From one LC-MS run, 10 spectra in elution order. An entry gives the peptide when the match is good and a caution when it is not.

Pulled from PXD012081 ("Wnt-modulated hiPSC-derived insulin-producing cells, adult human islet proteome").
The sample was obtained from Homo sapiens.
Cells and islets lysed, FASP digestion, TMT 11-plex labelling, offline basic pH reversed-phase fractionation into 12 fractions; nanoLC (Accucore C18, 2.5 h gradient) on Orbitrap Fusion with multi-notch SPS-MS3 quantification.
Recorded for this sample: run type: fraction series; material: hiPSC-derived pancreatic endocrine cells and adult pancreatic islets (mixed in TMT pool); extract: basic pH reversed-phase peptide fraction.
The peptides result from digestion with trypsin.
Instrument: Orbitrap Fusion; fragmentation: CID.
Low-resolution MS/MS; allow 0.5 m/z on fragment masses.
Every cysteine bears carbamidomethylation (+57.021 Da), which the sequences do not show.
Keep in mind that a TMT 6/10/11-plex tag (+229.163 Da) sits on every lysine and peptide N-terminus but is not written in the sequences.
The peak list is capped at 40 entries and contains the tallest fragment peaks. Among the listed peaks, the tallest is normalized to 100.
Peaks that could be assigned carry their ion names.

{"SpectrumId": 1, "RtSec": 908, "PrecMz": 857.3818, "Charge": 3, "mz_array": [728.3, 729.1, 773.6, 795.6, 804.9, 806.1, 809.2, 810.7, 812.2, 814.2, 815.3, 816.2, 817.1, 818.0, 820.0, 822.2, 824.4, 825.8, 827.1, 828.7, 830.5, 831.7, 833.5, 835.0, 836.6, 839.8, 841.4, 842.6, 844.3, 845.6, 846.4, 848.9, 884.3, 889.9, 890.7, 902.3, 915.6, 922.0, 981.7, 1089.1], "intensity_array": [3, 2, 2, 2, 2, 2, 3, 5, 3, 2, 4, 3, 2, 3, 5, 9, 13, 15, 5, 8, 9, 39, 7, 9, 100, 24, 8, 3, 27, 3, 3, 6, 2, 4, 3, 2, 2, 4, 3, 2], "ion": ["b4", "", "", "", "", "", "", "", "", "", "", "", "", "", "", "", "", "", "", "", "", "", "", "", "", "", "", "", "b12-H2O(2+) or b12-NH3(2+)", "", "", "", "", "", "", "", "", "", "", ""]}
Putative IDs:
#1 QLQECRDEEEASQEEM[Oxidation]ASR	strong

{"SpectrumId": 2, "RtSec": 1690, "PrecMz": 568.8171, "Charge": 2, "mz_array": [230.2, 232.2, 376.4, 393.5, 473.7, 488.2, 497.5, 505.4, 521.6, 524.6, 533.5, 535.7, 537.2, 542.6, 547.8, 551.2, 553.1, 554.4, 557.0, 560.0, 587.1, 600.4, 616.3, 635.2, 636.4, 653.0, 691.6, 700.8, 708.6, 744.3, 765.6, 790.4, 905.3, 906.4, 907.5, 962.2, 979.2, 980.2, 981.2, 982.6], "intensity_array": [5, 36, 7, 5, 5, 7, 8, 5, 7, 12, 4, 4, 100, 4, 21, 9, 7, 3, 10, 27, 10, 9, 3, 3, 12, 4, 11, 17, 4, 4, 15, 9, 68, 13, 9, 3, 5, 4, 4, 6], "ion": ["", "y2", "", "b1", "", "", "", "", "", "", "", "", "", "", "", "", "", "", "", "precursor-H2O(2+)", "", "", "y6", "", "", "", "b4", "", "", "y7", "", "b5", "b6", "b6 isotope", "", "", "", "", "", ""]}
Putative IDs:
#1 YQGLVDGR	strong

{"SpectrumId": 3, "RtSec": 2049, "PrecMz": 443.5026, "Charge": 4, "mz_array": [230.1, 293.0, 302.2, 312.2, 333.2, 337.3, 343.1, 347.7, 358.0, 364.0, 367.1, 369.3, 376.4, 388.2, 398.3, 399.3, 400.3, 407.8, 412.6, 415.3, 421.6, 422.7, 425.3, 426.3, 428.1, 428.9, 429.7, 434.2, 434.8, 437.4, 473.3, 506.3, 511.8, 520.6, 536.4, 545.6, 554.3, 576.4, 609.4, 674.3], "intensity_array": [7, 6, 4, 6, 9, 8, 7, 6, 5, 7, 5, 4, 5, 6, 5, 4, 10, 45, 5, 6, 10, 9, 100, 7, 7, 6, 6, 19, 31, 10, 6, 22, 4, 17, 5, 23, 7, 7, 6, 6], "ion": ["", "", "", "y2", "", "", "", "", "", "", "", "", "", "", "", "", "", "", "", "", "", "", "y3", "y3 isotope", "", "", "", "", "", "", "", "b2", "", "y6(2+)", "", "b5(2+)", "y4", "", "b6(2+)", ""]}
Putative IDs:
#1 EFPEKQELHR	very strong

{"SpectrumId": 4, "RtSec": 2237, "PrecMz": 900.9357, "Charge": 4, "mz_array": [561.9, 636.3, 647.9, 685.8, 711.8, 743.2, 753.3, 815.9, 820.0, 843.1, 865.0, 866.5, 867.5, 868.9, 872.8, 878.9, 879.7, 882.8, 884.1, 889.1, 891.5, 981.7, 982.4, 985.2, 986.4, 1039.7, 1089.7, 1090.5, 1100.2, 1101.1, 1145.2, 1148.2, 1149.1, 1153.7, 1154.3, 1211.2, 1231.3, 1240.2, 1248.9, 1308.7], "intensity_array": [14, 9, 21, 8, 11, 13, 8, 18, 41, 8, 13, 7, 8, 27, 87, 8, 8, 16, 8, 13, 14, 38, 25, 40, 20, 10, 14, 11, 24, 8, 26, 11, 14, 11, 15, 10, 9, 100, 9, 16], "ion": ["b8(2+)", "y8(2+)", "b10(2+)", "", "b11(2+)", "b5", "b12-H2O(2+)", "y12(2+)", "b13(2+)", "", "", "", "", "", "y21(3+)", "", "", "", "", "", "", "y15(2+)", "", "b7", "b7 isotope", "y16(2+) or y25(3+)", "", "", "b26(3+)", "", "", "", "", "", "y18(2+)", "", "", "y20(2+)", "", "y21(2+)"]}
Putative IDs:
#1 APSEEELHGDQTDFGQGSQSPQKQEEQR	very strong

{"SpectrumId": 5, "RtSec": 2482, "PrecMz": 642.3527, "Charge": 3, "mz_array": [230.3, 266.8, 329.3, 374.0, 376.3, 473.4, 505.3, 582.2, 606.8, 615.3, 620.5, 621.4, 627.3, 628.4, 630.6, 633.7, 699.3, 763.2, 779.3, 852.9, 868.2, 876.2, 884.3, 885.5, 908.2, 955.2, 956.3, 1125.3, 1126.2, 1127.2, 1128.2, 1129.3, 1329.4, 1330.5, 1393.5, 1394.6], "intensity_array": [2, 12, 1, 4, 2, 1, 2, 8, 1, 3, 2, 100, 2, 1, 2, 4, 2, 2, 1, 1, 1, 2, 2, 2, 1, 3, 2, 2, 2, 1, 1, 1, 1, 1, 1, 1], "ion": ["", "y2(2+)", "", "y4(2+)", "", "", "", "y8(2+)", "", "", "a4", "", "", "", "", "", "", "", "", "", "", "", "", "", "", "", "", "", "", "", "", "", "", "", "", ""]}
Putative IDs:
#1 GTIM[Oxidation]DTTVDVDKR	strong

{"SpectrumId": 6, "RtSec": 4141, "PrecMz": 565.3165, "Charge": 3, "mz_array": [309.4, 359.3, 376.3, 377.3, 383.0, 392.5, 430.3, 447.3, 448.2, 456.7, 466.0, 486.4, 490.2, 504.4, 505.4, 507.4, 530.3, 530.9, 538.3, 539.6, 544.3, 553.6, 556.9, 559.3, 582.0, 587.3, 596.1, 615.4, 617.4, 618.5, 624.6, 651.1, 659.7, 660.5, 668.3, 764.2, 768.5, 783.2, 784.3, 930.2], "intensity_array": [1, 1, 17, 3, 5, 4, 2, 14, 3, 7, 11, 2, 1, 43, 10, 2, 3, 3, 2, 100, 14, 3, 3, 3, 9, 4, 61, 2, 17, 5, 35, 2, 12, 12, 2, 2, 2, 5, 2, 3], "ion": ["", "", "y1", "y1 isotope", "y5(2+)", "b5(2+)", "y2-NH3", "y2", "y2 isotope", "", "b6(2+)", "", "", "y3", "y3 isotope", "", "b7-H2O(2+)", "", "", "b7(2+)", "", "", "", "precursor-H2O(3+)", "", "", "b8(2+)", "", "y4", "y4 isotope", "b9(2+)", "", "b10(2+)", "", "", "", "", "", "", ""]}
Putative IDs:
#1 HSTLDFM[Oxidation]LGAK	very strong

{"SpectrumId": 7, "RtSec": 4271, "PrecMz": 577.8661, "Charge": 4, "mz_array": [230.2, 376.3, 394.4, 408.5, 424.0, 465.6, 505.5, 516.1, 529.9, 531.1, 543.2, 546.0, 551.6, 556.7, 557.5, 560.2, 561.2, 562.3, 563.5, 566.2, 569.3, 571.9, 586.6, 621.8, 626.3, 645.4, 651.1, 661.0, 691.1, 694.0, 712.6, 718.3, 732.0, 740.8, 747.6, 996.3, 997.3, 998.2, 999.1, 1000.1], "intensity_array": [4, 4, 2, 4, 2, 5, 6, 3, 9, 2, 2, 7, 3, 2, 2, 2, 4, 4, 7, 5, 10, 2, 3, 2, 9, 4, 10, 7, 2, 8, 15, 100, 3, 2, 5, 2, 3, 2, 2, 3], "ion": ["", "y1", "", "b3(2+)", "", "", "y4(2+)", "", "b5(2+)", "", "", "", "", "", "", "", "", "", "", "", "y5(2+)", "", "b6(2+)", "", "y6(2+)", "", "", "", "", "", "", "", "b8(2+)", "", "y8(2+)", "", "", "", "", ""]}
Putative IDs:
#1 VKENELQYLKK	very strong

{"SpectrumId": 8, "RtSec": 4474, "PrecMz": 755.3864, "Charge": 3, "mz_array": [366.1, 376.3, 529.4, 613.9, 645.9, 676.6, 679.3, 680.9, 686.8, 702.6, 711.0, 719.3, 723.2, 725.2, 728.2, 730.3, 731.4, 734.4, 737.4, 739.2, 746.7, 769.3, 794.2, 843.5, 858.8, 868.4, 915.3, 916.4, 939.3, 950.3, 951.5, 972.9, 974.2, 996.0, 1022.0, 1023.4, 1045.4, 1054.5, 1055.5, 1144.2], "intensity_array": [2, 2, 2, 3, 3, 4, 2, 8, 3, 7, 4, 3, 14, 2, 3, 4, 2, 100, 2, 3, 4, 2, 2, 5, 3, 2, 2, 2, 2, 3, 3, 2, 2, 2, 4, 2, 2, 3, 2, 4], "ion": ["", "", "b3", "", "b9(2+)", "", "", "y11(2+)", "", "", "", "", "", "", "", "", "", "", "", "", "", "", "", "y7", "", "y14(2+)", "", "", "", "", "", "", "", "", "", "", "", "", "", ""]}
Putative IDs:
#1 AVELM[Oxidation]DRTEMPCQALVR	very strong

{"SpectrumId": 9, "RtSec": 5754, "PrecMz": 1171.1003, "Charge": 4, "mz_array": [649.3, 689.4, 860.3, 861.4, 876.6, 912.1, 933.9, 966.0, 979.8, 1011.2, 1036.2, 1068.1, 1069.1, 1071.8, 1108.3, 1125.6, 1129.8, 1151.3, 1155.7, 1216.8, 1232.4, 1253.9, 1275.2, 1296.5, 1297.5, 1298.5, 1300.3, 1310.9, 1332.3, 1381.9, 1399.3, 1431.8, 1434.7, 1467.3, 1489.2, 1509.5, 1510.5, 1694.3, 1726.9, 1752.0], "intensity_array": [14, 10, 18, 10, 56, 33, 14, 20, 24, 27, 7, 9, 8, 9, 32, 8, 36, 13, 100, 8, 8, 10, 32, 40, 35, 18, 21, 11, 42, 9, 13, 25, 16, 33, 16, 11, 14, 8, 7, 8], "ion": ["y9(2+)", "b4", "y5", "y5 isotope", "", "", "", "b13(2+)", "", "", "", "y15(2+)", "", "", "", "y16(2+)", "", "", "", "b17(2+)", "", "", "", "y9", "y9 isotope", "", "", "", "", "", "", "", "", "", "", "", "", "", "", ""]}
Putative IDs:
#1 ETQTPVM[Oxidation]AQPKEDEEEDDDVVAPKPPIEPEEEK	weak

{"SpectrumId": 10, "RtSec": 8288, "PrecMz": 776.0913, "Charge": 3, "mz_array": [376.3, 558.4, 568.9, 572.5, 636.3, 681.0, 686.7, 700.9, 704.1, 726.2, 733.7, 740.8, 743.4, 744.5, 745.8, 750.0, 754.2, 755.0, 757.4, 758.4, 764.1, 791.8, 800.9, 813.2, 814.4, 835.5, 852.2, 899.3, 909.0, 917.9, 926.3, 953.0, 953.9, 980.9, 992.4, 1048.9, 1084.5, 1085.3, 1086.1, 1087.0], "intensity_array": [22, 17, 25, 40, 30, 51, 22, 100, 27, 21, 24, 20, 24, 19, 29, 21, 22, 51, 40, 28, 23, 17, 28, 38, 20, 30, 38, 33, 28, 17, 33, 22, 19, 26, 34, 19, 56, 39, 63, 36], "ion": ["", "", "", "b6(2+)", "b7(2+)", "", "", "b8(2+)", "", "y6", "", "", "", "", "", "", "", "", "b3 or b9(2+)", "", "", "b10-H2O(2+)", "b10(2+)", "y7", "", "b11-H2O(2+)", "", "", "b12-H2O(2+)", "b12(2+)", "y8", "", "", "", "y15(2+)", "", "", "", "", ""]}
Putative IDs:
#1 IKGPCEQELSSFAVFR	very strong